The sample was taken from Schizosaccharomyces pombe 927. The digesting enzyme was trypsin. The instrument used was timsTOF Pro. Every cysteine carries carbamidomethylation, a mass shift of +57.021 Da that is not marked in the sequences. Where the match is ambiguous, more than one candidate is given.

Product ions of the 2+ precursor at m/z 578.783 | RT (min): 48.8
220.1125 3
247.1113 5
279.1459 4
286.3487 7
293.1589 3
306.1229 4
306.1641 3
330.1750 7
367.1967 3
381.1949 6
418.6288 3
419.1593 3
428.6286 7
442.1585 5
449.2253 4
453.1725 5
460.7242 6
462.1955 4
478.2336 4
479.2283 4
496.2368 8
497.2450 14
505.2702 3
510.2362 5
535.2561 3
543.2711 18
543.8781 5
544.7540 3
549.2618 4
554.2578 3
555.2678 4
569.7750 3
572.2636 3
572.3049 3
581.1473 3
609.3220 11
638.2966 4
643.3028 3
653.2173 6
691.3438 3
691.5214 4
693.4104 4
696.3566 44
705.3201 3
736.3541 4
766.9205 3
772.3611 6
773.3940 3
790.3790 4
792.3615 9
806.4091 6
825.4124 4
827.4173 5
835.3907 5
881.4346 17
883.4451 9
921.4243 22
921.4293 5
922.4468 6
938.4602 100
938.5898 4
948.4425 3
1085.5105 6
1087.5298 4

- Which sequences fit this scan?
  AFGGQSLEYGK
Conf.: very strong, 99%

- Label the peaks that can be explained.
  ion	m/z
y3	367.1967
y9-H2O^2	460.7242
y4-H2O	478.2336
y4	496.2368
y10^2	543.2711
parent-H2O^2	569.7750
y5	609.3220
y6	696.3566
b8-H2O	772.3611
b8	790.3790
y7-H2O	806.4091
y8	881.4346
y9-NH3	921.4293
y9	938.4602
y10	1085.5105

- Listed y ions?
  y3, y4, y5, y6, y8, y9 and y10.

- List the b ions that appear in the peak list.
  b8.

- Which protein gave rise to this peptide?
  Probable succinate dehydrogenase [ubiquinone] flavoprotein subunit, mitochondrial (sdh1, Q9UTJ7), residues 165 to 175.

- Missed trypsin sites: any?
  The peptide contains none.